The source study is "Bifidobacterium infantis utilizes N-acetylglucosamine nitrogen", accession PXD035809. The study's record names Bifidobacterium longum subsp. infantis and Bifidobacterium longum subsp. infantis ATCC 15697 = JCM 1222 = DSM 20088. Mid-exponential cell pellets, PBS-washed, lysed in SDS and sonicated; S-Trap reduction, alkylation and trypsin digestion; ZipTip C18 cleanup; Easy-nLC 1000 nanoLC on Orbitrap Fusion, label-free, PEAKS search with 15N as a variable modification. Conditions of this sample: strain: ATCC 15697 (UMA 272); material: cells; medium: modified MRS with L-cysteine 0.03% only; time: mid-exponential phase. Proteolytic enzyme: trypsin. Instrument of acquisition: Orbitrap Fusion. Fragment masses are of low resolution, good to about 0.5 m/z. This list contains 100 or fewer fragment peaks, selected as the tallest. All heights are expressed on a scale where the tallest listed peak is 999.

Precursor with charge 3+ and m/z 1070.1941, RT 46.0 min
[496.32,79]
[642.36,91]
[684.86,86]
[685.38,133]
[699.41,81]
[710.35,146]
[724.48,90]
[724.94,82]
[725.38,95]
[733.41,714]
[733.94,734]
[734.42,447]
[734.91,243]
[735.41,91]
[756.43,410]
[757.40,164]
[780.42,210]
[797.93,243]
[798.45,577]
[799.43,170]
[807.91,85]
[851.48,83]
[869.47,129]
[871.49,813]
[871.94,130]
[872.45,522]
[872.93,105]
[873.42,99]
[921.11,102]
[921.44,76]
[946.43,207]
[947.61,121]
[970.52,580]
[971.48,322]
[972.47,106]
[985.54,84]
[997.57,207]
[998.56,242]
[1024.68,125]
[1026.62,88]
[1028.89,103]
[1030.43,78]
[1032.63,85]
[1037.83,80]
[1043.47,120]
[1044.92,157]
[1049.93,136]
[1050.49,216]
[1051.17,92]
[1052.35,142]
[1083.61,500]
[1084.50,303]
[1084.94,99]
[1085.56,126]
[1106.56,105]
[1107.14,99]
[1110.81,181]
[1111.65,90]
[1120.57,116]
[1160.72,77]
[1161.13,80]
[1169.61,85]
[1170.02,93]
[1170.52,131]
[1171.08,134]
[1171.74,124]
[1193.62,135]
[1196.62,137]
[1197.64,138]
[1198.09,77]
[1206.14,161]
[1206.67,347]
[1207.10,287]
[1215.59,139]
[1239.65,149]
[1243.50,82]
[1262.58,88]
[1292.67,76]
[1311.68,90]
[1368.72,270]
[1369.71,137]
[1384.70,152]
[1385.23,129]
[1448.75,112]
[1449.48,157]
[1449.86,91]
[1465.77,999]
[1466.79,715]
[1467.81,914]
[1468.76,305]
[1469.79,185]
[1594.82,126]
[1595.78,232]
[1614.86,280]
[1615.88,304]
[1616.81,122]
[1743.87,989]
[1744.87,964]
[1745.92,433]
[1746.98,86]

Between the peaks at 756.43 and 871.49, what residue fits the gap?
The match is aspartate (D): gap 115.06, residue mass 115.03.

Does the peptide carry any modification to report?
The answer is no.

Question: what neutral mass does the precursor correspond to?
3207.560 Da, obtained as 3 × (m/z − 1.00728).

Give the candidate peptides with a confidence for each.
AGAPTDATIAQLEEVFEPGDIIVDGGNSFFK [0.99]

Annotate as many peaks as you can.
496.32 (b6-NH3) | 642.36 (y5) | 684.86 (y13 2+ or b14 2+) | 685.38 (b8) | 699.41 (y6) | 725.38 (b15-H2O 2+) | 733.41 (y14 2+) | 756.43 (y7) | 757.40 (y7 isotope) | 780.42 (b9-H2O) | 797.93 (y15 2+) | 798.45 (b9) | 799.43 (b9 isotope) | 807.91 (b16 2+) | 851.48 (b10-H2O) | 869.47 (b10) | 871.49 (y8) | 921.11 (y17 2+ or b18 2+) | 970.52 (y9) | 971.48 (y9 isotope) | 985.54 (y18 2+) | 997.57 (b11) | 1083.61 (y10) | 1084.50 (y10 isotope) | 1106.56 (y20 2+) | 1160.72 (b23-H2O 2+) | 1169.61 (b23 2+) | 1196.62 (y11) | 1206.14 (y22 2+) | 1239.65 (b13) | 1262.58 (y23 2+) | 1311.68 (y12) | 1368.72 (y13 or b14) | 1384.70 (b28 2+) | 1448.75 (y14-NH3) | 1465.77 (y14) | 1466.79 (y14 isotope) | 1467.81 (b15) | 1468.76 (b15 isotope) | 1594.82 (y15) | 1614.86 (b16) | 1615.88 (b16 isotope) | 1743.87 (b17) | 1744.87 (b17 isotope)

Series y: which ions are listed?
y5, y6, y7, y8, y9, y10, y11, y12, y14, y15, y18, y20, y22 and y23.

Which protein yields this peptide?
6-phosphogluconate dehydrogenase, decarboxylating (Blon_0207, B7GTB3, Bifidobacterium longum), residues 104 to 134.